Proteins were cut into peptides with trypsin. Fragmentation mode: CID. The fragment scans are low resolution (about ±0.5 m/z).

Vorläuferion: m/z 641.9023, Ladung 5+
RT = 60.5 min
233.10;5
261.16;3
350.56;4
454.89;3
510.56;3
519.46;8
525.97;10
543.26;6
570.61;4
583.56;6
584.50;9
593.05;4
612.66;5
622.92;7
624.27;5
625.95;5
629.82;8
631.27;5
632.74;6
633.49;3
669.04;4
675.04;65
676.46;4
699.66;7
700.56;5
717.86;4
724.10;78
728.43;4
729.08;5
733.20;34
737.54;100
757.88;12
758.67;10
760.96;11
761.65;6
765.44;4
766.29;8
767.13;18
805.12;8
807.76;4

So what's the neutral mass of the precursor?
The value is 3204.475 Da, the product of (m/z − 1.00728) and 5.

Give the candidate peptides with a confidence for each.
FIKEM(+15.99)ENEFGVDHVYSVDTFNEMRPR
Probability: 0.99
Close rivals: none found

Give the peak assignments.
233.10: a2, 261.16: b2, 525.97: y8 2+, 584.50: y14 3+, 675.04: y17 3+, 724.10: y18 3+, 757.88: y12 2+, 760.96: y19-H2O 3+, 767.13: y19 3+, 805.12: y20 3+

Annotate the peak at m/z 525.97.
Ion: y8 2+. m/z: 525.97. Corresponds to the last 8 residues (TFNEMRPR), charge 2+.